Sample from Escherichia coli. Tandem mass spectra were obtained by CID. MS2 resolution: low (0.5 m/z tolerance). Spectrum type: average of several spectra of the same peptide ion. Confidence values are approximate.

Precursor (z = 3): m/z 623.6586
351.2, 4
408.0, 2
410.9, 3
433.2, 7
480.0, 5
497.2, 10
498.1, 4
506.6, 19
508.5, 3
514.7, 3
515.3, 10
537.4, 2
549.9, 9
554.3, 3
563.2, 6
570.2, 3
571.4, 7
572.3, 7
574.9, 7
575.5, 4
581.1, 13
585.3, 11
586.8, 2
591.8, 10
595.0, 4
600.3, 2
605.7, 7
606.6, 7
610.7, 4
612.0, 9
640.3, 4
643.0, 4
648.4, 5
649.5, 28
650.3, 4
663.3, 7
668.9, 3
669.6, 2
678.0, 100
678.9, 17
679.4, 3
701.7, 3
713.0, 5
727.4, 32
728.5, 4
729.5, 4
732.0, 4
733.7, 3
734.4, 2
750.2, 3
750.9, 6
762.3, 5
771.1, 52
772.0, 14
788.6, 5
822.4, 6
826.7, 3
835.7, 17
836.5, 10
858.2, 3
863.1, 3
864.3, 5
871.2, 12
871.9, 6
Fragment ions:
497.2	b6-H2O
498.1	b6-H2O iso1
506.6	y8^2+
515.3	b6
549.9	y9^2+
581.1	y17^3+
585.3	y10^2+
612.0	y11-H2O^2+
649.5	y12^2+
678.0	y13^2+
727.4	y14^2+
771.1	y15^2+
835.7	y16^2+
871.2	y17^2+
Best candidate: GAAESVGGAASFPQHITLR
How sure: near certain, 99%
Formula: C81H129N25O26 | Monoisotopic mass: 1867.9541 Da | Explained intensity: 57% | Bonds covered: 9 of 18 | From protein: Intermembrane phospholipid transporter YhdP (yhdP, P46474) | Taxon: Escherichia coli | Residues the ladder does not order: G1-A2, G8-A9, F12-R19